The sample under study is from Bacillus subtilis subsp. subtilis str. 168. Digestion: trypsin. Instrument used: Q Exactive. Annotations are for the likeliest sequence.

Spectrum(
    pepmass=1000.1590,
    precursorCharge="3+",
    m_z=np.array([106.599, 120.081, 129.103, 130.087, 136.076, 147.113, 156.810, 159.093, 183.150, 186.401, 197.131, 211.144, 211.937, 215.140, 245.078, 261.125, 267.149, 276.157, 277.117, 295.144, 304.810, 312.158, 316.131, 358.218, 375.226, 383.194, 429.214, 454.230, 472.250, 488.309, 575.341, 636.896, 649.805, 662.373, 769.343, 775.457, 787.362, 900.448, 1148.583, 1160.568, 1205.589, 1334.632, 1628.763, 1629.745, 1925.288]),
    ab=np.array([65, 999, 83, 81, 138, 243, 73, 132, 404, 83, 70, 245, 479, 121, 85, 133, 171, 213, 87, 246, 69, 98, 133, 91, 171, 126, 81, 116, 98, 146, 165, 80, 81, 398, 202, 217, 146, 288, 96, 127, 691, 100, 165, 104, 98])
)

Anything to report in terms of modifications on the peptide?
Modifications to report: none.

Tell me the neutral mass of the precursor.
Subtract 1.00728 from the m/z and multiply the result by 3: 2997.455 Da.

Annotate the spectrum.
120.081 -> immonium F, 1205.589 -> y11, 183.150 -> int. LP-CO, 662.373 -> y6, 900.448 -> b8, 295.144 -> int. FF, 211.144 -> int. LP, 147.113 -> y1, 775.457 -> y7, 276.157 -> y2, 267.149 -> int. FF-CO, 375.226 -> y3, 1628.763 -> y14, 575.341 -> y5, 488.309 -> y4, 787.362 -> b7, 136.076 -> immonium Y, 316.131 -> int. WE, 261.125 -> int. PY, 159.093 -> immonium W, 1160.568 -> b10, 383.194 -> b4-H2O, 215.140 -> a2, 454.230 -> b5-H2O, 1334.632 -> y12, 312.158 -> b3-H2O, 1148.583 -> y10, 277.117 -> int. FE, 245.078 -> int. DE, 129.103 -> y1-H2O, 429.214 -> int. WEL, 130.087 -> y1-NH3

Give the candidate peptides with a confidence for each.
ELSAAWELPYPIFFEGDEEISSLVEK
Match probability: 99%

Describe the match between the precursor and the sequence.
Since the calculated m/z is 1000.1585, the error works out to +0.5 ppm.

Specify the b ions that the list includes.
b7, b8 and b10.

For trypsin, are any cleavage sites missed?
No missed cleavages.

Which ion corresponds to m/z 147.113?
What appears at m/z 147.113 is y1, namely the last residue (K), charge 1+.